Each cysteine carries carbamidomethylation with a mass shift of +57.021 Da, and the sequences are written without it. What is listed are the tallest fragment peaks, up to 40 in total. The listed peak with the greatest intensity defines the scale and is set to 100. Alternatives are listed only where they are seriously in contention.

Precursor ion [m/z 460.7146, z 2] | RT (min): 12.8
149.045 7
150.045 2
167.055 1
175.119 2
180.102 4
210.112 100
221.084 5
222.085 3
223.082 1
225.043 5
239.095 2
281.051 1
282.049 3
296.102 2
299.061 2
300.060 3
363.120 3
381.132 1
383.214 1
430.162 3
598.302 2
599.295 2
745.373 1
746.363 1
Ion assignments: y1 at 175.12, y3 at 383.21, y5 at 599.30, y6 at 746.36
Peptide matches:
1. SSFSQ[Deamidated]HAR (70%)
Neutral mass: 919.415 Da

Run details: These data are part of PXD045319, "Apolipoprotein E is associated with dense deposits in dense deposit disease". Sampled organism(s): Homo sapiens. Conditions of this sample: material: laser-microdissected glomeruli (FFPE kidney biopsy); clinical group: C3 glomerulonephritis. Proteins were digested with trypsin.